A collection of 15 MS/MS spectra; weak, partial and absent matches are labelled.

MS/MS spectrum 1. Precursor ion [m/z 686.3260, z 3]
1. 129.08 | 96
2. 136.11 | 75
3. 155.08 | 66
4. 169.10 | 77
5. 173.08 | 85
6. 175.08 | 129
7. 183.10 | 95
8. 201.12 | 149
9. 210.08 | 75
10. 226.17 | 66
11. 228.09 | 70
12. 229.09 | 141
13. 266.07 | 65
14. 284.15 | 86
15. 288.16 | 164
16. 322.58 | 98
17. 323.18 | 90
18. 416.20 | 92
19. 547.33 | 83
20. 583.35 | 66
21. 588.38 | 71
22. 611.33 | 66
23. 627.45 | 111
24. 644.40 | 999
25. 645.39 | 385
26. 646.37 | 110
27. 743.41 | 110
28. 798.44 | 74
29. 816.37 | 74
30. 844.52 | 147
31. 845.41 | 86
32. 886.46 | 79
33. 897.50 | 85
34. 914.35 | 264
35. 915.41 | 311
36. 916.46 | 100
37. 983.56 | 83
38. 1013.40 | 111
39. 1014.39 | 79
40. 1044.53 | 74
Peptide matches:
1. KS[Phospho]STVSEDVEATVPMLQR: outside chance, 35%
2. KSS[Phospho]TVSEDVEATVPMLQR: outside chance, 35%
3. KSST[Phospho]VSEDVEATVPMLQR: outside chance, 15%
4. KSSTVS[Phospho]EDVEATVPMLQR: outside chance, 10%
Positional isomers that this scan does not fully resolve.
From protein: Volume-regulated anion channel subunit LRRC8A (Lrrc8a, Q80WG5)
Assignments, assuming the first: 175.08 = y1; 322.58 = y5^2+; 416.20 = y3; 547.33 = y4; 583.35 = b5; 644.40 = y5; 645.39 = y5 isotope; 743.41 = y6; 816.37 = b8-H3PO4; 844.52 = y7; 845.41 = y7 isotope; 897.50 = y8-H2O; 914.35 = b8; 915.41 = y8; 916.46 = y8 isotope; 1013.40 = b9; 1014.39 = b9 isotope

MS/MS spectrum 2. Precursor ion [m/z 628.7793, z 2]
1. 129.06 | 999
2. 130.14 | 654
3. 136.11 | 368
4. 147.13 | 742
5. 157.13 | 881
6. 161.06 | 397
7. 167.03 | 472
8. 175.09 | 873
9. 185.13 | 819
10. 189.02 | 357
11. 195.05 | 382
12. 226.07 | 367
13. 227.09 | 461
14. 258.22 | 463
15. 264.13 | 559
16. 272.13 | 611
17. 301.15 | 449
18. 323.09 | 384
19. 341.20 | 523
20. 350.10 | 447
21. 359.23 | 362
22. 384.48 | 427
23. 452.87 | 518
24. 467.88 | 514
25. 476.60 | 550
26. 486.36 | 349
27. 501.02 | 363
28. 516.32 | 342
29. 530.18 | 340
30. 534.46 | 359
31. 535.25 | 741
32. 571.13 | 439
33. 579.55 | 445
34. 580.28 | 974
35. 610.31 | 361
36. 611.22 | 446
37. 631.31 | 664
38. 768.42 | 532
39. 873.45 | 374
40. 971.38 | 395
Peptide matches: no peptide assigned

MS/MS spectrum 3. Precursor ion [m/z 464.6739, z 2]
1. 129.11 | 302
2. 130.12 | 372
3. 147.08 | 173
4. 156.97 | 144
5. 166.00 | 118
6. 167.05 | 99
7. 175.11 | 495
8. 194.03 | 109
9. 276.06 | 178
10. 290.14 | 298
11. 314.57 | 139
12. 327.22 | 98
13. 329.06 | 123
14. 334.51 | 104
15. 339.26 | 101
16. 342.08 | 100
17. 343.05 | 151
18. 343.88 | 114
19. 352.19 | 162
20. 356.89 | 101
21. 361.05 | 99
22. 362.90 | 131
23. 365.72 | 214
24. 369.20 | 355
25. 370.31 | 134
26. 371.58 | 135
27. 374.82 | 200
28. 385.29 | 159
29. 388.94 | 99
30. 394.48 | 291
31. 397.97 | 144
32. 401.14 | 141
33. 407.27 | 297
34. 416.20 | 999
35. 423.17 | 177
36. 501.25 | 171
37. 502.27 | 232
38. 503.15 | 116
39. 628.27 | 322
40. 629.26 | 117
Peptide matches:
1. TTGS[Phospho]PDDR: favoured, 65%
2. T[Phospho]TGSPDDR: outside chance, 15%
3. TT[Phospho]GSPDDR: outside chance, 15%
Positional isomers that this scan does not fully resolve.
From protein: Cerebral cavernous malformations protein 2 homolog (Ccm2, Q8K2Y9)
Assignments, assuming the first: 175.11 = y1 or a2; 290.14 = y2; 329.06 = b4-H3PO4; 502.27 = y4; 628.27 = y6-H3PO4; 629.26 = y6-H3PO4 isotope

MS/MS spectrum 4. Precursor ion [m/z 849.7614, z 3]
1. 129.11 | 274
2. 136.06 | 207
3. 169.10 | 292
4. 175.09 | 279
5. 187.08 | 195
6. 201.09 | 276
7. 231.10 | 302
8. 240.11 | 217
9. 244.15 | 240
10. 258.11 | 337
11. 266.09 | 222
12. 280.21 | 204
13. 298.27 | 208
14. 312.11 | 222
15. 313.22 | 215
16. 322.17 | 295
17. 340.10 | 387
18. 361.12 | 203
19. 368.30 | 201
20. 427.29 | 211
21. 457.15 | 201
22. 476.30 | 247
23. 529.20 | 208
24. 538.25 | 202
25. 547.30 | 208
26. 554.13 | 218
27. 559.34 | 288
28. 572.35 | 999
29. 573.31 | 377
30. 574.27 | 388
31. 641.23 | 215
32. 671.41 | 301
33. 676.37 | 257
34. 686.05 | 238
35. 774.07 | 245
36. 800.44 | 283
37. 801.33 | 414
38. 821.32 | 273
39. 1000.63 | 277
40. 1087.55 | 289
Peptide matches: unknown

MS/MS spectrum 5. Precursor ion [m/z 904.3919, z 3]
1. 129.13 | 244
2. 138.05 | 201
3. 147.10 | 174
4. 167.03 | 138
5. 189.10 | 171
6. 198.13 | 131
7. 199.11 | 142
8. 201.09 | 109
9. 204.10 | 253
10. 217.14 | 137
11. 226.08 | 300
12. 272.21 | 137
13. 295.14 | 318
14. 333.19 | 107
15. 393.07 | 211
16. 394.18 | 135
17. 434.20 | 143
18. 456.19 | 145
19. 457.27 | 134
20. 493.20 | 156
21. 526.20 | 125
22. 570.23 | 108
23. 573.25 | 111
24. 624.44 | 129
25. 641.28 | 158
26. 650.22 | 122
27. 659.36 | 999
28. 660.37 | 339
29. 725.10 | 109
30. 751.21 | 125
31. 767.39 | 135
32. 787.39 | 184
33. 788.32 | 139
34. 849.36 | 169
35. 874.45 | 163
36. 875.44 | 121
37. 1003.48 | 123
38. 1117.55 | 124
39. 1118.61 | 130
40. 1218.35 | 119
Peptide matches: no confident match

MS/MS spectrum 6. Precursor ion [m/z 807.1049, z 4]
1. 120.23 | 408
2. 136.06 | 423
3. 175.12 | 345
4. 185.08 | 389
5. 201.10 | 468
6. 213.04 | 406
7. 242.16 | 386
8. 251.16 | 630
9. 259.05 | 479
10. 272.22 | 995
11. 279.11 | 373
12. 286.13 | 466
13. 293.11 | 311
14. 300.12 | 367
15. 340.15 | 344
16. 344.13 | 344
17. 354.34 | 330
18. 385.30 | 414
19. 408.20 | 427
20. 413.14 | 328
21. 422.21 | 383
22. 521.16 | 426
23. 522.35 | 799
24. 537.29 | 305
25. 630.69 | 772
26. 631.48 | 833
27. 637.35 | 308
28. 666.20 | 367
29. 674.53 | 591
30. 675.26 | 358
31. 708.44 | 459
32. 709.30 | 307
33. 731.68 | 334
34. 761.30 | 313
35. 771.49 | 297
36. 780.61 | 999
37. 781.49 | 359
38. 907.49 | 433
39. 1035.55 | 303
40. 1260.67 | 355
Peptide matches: unidentified

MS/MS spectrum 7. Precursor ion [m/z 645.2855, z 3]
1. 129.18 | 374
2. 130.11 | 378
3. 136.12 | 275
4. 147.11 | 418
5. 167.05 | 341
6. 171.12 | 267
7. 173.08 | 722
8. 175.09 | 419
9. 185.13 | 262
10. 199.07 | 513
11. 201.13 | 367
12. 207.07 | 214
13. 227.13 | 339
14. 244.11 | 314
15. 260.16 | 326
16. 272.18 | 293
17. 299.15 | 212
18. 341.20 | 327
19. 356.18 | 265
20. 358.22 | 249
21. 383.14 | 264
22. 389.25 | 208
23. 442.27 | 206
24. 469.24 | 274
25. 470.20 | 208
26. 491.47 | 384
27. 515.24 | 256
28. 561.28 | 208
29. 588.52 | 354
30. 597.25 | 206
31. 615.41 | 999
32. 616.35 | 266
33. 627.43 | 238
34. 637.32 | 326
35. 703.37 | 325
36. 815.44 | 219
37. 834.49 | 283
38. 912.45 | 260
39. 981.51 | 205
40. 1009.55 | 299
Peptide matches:
1. ESSDNQPPS[Phospho]PSLPEELK: probable, 95%
Chemical formula: C78H125N20O35P
Matched intensity: 41%
From protein: Capping protein-inhibiting regulator of actin dynamics (Cracd, Q5PR69)
Assignments: 129.18 = y1-H2O; 147.11 = y1; 199.07 = b2-H2O; 260.16 = y2; 389.25 = y3; 491.47 = y9-H3PO4^2+; 515.24 = b5-H2O; 588.52 = y11-H3PO4^2+ or y10^2+; 597.25 = y5-H2O; 615.41 = y5; 616.35 = y5 isotope; 637.32 = y11^2+; 815.44 = y7; 912.45 = y8; 981.51 = y9-H3PO4

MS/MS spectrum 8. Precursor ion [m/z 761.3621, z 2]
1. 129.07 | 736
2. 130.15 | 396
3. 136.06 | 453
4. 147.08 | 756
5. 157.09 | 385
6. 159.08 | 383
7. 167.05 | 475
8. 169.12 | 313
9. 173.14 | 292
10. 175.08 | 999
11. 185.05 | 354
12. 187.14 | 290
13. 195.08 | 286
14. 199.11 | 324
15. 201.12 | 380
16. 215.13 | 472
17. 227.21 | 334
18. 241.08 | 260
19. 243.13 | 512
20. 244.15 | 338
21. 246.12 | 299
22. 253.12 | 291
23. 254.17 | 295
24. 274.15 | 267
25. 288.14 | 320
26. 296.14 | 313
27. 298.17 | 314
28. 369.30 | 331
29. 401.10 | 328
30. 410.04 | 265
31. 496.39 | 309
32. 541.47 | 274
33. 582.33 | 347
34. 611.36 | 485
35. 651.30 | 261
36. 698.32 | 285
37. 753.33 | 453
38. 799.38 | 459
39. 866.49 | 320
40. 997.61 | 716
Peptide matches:
1. LETT[Phospho]PTTSPLPER: favoured, 75%
2. LET[Phospho]TPTTSPLPER: outside chance, 20%
Positional isomers that this scan does not fully resolve.
From protein: Leucine-rich repeat-containing protein 7 (Lrrc7, Q80TE7)
Assignments, assuming the first: 157.09 = y1-H2O; 175.08 = y1; 215.13 = a2; 243.13 = b2; 401.10 = y3; 611.36 = y5; 698.32 = y6; 799.38 = y7; 997.61 = y9

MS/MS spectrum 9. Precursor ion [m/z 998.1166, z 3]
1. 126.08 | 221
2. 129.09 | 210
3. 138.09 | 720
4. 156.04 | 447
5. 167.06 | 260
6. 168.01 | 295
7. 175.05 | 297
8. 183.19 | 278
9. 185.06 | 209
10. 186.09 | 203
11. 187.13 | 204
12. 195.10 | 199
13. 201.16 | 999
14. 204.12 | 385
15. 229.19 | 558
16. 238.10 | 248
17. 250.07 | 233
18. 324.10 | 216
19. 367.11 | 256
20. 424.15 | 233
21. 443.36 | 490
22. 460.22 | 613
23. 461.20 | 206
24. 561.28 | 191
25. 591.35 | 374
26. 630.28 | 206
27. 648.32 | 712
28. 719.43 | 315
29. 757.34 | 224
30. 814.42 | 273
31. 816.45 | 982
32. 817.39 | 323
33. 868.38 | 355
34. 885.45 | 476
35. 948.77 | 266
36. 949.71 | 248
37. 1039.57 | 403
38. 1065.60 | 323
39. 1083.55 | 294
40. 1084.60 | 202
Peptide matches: unidentified

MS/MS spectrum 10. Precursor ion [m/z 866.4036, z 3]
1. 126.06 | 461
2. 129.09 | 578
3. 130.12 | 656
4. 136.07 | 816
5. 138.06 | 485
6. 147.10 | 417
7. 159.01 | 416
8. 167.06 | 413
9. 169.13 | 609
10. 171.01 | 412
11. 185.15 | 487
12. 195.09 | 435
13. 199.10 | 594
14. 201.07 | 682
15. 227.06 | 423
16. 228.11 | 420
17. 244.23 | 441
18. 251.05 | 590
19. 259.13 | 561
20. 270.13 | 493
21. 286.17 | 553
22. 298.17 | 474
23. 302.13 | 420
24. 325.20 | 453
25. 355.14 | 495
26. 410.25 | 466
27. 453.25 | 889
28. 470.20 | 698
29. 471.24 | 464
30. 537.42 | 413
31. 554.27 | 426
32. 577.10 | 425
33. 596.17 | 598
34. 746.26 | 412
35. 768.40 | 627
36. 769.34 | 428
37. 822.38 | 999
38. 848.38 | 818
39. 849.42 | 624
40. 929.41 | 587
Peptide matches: none found

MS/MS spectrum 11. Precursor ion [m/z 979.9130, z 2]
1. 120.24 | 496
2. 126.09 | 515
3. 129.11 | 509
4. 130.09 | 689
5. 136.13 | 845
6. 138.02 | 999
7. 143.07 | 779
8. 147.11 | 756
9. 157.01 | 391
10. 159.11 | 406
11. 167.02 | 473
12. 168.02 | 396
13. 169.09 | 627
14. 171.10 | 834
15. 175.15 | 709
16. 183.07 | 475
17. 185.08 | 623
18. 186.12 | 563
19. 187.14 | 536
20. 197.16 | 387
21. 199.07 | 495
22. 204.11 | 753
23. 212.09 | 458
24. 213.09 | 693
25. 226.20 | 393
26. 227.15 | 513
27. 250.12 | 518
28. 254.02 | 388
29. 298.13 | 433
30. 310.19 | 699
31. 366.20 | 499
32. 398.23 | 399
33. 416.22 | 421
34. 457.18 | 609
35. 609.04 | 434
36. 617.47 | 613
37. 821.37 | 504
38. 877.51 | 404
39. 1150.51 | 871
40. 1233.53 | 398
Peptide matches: not identified

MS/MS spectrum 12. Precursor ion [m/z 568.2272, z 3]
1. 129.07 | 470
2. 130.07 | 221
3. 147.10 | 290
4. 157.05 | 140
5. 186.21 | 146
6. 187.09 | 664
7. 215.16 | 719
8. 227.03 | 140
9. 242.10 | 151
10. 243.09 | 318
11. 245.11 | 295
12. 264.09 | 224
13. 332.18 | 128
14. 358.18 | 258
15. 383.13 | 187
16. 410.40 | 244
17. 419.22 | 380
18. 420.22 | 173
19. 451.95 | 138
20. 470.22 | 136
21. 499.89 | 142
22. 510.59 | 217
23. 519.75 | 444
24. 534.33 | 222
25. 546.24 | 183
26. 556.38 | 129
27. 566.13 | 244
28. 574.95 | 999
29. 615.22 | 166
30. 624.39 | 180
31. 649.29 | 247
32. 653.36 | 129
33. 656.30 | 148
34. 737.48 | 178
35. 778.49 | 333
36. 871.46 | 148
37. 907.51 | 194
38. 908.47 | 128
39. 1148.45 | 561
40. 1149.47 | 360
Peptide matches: not identified

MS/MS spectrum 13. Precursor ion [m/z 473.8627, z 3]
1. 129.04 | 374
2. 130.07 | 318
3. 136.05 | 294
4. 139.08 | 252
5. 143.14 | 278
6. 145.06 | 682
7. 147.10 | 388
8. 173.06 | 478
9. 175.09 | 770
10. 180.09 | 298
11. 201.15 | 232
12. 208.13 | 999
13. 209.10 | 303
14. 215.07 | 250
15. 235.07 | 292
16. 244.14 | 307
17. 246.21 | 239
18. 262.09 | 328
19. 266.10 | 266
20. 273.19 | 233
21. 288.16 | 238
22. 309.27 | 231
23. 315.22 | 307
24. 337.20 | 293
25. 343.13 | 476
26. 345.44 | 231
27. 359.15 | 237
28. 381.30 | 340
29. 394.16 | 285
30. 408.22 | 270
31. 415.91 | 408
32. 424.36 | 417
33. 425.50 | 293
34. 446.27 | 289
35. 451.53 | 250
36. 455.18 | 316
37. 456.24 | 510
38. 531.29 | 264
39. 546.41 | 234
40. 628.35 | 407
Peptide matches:
1. KGEAM[Oxidation]S[Phospho]SC[Carbamidomethyl]GAGLR: favoured, 65%
2. KGEAM[Oxidation]SS[Phospho]C[Carbamidomethyl]GAGLR: outside chance, 35%
Positional isomers that this scan does not fully resolve.
Assignments, assuming the first: 175.09 = y1; 288.16 = y2; 315.22 = b3; 345.44 = b7-H3PO4^2+ or y3; 394.16 = b7^2+; 455.18 = y5-H2O

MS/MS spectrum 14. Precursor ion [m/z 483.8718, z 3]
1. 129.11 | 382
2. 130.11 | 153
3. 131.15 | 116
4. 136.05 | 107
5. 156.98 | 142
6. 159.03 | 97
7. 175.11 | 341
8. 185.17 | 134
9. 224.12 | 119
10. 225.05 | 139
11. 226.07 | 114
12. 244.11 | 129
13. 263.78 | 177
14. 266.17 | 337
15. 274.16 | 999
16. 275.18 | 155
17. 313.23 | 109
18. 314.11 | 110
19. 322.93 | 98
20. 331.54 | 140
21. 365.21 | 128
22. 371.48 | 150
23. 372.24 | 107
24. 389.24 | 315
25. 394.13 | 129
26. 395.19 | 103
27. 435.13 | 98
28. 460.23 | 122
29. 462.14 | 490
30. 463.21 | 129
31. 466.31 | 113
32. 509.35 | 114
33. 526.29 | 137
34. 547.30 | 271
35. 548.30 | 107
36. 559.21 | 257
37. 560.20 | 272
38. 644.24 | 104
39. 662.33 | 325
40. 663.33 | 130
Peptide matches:
1. EGSHS[Phospho]PLDSADVR: favoured, 70%
2. EGS[Phospho]HSPLDSADVR: outside chance, 30%
Positional isomers that this scan does not fully resolve.
From protein: G-protein-signaling modulator 1 (Gpsm1, Q6IR34)
Assignments, assuming the first: 159.03 = a2; 175.11 = y1; 274.16 = y2 or b3; 389.24 = y3; 460.23 = y4; 547.30 = y5; 548.30 = y5 isotope; 560.20 = b5-H2O; 662.33 = y6; 663.33 = y6 isotope

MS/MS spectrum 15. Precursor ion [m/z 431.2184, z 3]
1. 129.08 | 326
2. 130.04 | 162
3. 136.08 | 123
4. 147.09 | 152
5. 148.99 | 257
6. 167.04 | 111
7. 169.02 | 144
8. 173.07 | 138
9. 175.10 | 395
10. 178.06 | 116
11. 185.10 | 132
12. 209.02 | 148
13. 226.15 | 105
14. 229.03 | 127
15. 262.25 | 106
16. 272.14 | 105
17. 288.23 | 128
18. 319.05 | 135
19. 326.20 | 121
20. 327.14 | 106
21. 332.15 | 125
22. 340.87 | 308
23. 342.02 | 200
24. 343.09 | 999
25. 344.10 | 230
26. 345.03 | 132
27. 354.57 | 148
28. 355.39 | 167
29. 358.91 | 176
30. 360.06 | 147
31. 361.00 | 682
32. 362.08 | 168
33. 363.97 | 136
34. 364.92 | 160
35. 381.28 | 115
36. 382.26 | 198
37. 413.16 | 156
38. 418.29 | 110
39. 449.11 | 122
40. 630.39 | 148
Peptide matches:
1. AKS[Phospho]PTPSLSPAR: uncertain, 60%
2. AKSPT[Phospho]PSLSPAR: uncertain, 40%
Positional isomers that this scan does not fully resolve.
From protein: Serine/arginine repetitive matrix protein 1 (Srrm1, Q52KI8)
Assignments, assuming the first: 175.10 = y1; 326.20 = b7-H3PO4^2+ or y3-NH3; 343.09 = y3; 413.16 = y4-NH3; 630.39 = y6

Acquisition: Sample organism: Mus musculus. Spectra from Orbitrap Fusion Lumos. Low-resolution MS/MS; allow 0.5 m/z on fragment masses.